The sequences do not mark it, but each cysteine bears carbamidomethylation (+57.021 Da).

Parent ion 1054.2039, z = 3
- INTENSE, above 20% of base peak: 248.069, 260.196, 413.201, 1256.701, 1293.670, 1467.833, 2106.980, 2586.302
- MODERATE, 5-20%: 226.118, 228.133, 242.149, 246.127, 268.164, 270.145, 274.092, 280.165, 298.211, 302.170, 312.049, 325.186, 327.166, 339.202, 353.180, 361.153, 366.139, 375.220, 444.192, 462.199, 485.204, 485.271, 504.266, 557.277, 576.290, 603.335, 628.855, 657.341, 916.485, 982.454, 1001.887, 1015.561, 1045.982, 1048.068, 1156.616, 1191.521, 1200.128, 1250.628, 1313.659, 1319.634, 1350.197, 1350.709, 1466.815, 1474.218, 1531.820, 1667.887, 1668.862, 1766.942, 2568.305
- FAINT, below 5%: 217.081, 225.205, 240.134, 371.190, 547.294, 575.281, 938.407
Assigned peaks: 260.20 is y2, 302.17 is b3, 361.15 is int LSC, 375.22 is y3, 444.19 is b4-H2O, 462.20 is b4, 504.27 is y4, 557.28 is b5-H2O, 575.28 is b5, 603.34 is y5, 916.49 is y8, 1015.56 is y9, 1048.07 is y20 2+, 1293.67 is y25 2+, 1350.20 is y26 2+, 1350.71 is y26 2+ 13C, 1667.89 is y15, 1766.94 is y16, 2568.31 is y25-H2O, 2586.30 is y25
Hits:
1. TLSCLSTSTDAASVVHSTDLVVEAIVEN[Deamidated]LK - 0.90
Modified residues: deamidation on N28
Molecular formula: C134H226N34O51S
Precursor mass error: +1.3 ppm
Intensity explained: 34%
Cleavages seen: 12 of 29
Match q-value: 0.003
From protein: Hydroxyacyl-coenzyme A dehydrogenase, mitochondrial (Hadh, Q61425)
Organism: Mus musculus
Precursor neutral mass: 3159.590 Da
Residues the ladder does not order: T1-S3, S6-D10, A11-V14, H16-V21, E23-I25, L29-K30

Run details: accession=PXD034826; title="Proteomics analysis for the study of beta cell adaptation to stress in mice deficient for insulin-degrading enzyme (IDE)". Organism(s): Mus musculus. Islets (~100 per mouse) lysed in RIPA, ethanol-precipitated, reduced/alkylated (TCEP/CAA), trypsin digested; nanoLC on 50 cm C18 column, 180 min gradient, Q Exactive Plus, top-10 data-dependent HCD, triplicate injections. The sample: strain: NOD; material: pancreatic islets. The protein sample was treated with trypsin for digestion. These are deconvoluted peaks, so an ion of higher charge, the precursor included, can appear at its 1+ m/z.